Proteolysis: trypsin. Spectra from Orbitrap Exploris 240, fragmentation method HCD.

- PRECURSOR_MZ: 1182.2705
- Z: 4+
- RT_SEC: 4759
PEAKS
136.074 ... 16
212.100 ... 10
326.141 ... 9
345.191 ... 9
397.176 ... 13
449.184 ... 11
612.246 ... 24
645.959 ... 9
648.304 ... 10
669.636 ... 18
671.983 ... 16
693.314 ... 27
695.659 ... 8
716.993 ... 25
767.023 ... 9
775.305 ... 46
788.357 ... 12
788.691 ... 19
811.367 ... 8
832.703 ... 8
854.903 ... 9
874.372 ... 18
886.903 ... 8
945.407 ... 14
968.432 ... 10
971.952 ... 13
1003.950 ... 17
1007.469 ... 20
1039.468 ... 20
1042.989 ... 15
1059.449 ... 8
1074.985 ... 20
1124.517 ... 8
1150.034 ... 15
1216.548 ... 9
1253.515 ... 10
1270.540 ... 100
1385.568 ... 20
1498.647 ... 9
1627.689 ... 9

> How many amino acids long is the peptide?
It has 36 residues.

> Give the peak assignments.
449.184 [y3], 612.246 [y4], 775.305 [y5], 874.372 [y6], 945.407 [y7], 1059.449 [y8], 1270.540 [y10], 1385.568 [y11], 1498.647 [y12], 1627.689 [y13], 345.191 [b1], 886.903 [b11++], 968.432 [b12++], 645.959 [b12+++], 1003.950 [b13++], 669.636 [b13+++], 1039.468 [b14++], 693.314 [b14+++], 1074.985 [b15++], 716.993 [b15+++], 1124.517 [b16++], 788.357 [b17+++], 1253.515 [y10-NH3], 212.100 [int PN], 326.141 [int PNN], 397.176 [int PNNA], 136.074 [imm(Y)], 788.691 [b17+++ M+1]

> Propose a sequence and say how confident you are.
(tmt)-DEGNNHM(ox)K(tmt)EENYAAAVDC(cam)YTQAIELDPNNAVYYC(cam)NR - 0.99

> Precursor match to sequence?
Theoretical m/z 1182.2876; mass error -14.4 ppm.

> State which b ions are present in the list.
b1, b11, b12, b13, b14, b15, b16 and b17.